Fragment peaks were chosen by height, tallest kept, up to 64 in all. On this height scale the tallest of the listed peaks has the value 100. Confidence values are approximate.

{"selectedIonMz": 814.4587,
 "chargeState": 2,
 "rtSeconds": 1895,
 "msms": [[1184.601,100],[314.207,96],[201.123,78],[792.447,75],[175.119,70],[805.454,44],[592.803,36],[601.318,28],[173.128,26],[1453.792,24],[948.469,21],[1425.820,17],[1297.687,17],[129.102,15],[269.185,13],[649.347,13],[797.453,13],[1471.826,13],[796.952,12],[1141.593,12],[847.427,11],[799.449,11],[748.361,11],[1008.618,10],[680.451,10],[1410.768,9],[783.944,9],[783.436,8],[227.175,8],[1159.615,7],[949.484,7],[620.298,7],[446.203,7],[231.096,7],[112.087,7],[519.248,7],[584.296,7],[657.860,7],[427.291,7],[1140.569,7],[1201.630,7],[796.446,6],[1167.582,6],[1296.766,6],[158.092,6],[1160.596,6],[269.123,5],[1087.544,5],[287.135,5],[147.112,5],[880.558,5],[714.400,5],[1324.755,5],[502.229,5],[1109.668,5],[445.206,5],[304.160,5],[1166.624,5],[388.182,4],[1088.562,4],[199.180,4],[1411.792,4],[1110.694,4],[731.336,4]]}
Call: SLLLPRTVQTGGTER
ID confidence: 99%
Runners-up: none
Modified residues: none
Elemental formula: C69H122N22O23
Calculated monoisotopic mass: 1626.9053 Da
Share of listed intensity explained: 72%
Backbone bonds with an ion: 10 of 14
Precursor neutral mass: 1626.903 Da
Labelled peaks:
- imm. R-NH3, 112.09
- y1-NH3, 158.09
- a2, 173.13
- y1, 175.12
- internal LL-CO, 199.18
- b2, 201.12
- internal LL, 227.18
- internal TE, 231.10
- y2-NH3, 287.14
- y2, 304.16
- b3, 314.21
- y3-NH3, 388.18
- b4, 427.29
- y4-NH3, 445.21
- y5-NH3, 502.23
- y5, 519.25
- y11-NH3²⁺, 592.80
- y11²⁺, 601.32
- y6, 620.30
- y12-NH3²⁺, 649.35
- y12²⁺, 657.86
- b6, 680.45
- y13²⁺, 714.40
- y7-NH3, 731.34
- y7, 748.36
- prec-H2O²⁺, 805.45
- y8, 847.43
- b8, 880.56
- y9, 948.47
- b9, 1008.62
- y10-NH3, 1087.54
- b10, 1109.67
- y11-NH3, 1184.60
- y11, 1201.63
- a13, 1296.77
- y12-NH3, 1297.69
- b13, 1324.76
- y13-NH3, 1410.77
- b14, 1453.79

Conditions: Conditions of this sample: run type: standard. Peptide fragmentation: HCD. The sample consists of synthetic peptides.